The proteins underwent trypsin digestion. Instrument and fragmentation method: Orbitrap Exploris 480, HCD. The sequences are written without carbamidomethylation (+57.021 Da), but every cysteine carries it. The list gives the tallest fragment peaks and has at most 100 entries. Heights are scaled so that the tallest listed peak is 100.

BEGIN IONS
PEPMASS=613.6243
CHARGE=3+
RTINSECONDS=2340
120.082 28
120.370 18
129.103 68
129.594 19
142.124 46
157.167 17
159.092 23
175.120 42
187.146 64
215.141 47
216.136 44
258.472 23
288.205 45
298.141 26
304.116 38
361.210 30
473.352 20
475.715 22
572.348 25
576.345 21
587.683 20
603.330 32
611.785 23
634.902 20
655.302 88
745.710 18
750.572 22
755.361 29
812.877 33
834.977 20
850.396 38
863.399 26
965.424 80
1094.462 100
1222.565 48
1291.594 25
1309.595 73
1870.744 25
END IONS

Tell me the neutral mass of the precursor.
Taking the proton mass 1.00728 off the m/z and then multiplying by 3 gives 1837.851 Da.

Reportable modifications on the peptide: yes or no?
No.

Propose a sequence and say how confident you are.
1) LTDSISKEDSCWELR [0.99]

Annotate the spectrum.
159.092 = immonium W; 175.120 = y1; 187.146 = a2; 215.141 = b2; 216.136 = int SK; 288.205 = y2; 304.116 = int TDS; 603.330 = y4; 611.785 = y9 2+; 655.302 = y10 2+; 755.361 = y12 2+; 812.877 = y13 2+; 850.396 = y6; 863.399 = y14 2+; 965.424 = y7; 1094.462 = y8; 1222.565 = y9; 1291.594 = y10-H2O; 1309.595 = y10

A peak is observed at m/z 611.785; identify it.
Assignment for m/z 611.785: y9 2+, i.e. the last 9 residues (KEDSCWELR), charge 2+.

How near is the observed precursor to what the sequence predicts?
We calculate m/z 613.6245, so the error is -0.3 ppm.